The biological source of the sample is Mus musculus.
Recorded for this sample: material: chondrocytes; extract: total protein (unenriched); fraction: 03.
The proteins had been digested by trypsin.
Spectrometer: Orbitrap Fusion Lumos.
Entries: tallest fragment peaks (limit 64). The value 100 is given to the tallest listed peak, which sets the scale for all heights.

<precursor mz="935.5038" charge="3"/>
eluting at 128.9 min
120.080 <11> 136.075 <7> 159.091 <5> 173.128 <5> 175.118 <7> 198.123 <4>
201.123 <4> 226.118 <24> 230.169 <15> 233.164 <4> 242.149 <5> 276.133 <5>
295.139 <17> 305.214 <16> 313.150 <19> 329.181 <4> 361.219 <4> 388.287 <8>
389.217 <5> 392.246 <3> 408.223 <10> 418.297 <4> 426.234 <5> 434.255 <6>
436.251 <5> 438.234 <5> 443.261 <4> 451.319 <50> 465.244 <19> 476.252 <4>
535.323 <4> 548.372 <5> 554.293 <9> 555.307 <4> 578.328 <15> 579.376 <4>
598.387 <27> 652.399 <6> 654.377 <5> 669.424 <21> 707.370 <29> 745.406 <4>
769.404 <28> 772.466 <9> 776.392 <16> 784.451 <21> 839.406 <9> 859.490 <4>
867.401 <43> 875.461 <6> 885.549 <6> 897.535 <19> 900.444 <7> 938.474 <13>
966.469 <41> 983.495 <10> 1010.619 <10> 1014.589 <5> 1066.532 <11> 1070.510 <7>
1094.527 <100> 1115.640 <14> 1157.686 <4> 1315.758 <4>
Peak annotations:
| m/z | ion |
|---|---|
| 451.319 | y1 |
| 598.387 | y2 |
| 669.424 | y3 |
| 784.451 | y4 |
| 897.535 | y5 |
| 1010.619 | y6 |
| 1157.686 | y7 |
| 465.244 | b1 |
| 578.328 | b2 |
| 707.370 | b3 |
| 867.401 | b4 |
| 966.469 | b5 |
| 1094.527 | b6 |
| 652.399 | y3-NH3 |
| 839.406 | a4 |
| 938.474 | a5 |
| 1066.532 | a6 |
| 173.128 | internal SL-CO |
| 198.123 | internal QP-CO |
| 201.123 | internal SL |
| 226.118 | internal QP |
| 242.149 | internal LQ |
| 276.133 | internal QF |
| 295.139 | internal PQS-H2O |
| 313.150 | internal PQS |
| 329.181 | internal QSL |
| 389.217 | internal LQF |
| 426.234 | internal PQSL |
| 476.252 | internal SLQF |
| 554.293 | internal PQSLQ |
| 120.080 | imm(F) |
| 305.214 | intact tag |
Suggested sequence: [TMTpro]-C[Carbamidomethyl]IEC[Carbamidomethyl]VQPQSLQFIIDAFK[TMTpro] - secure, 99%
Mods: a TMTpro tag on the N-terminus, carbamidomethylation on C1, carbamidomethylation on C4 and a TMTpro tag on K18; Error: -0.1 ppm; Matched intensity: 72%; Bond coverage: 13 of 17; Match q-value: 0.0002; Measured neutral mass: 2803.490 Da; Residues whose order the peaks leave open: P7-Q11